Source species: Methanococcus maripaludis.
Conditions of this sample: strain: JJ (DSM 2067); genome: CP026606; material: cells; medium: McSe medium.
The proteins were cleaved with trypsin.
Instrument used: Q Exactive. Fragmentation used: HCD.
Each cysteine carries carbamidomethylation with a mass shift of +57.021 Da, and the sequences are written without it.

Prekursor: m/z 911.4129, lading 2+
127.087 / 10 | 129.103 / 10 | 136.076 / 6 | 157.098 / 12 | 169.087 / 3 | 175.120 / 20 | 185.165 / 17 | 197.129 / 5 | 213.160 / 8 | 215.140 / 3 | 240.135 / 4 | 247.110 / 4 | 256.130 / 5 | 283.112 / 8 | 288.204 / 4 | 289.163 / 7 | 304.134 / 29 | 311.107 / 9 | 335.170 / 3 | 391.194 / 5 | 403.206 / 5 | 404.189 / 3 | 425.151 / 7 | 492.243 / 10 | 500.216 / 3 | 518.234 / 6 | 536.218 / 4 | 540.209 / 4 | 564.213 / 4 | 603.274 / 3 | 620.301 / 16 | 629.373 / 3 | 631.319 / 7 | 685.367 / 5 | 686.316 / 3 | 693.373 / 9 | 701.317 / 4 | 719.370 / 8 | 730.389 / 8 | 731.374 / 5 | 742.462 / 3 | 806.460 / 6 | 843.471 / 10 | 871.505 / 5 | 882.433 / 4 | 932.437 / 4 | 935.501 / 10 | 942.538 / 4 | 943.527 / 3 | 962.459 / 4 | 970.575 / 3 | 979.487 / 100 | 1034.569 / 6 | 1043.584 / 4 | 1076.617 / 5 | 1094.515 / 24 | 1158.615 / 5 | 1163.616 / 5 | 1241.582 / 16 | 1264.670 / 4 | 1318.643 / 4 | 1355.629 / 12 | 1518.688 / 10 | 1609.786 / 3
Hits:
  GVM[Oxidation]YNFDPYVQTSER [99%]
Modified residues: oxidation on M3 | Chemical formula: C80H116N20O27S | Calculated mass: 1820.8039 Da | Error: +4.0 ppm | Cleavages seen: 12 of 14 | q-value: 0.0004 | Observed mass: 1820.811 Da
Fragment assignments: {"175.120": "y1", "391.194": "y3", "492.243": "y4", "620.301": "y5", "719.370": "y6", "882.433": "y7", "979.487": "y8", "1094.515": "y9", "1241.582": "y10", "1355.629": "y11", "1518.688": "y12", "157.098": "b2", "304.134": "b3", "603.274": "y5-NH3", "962.459": "y8-NH3", "240.135": "b3-CH4SO", "564.213": "b5-NH3", "129.103": "a2", "247.110": "VM[Oxidation] internal", "283.112": "M[Oxidation]Y-CO internal", "311.107": "M[Oxidation]Y internal", "425.151": "M[Oxidation]YN internal", "540.209": "YNFD internal", "136.076": "immonium Y"}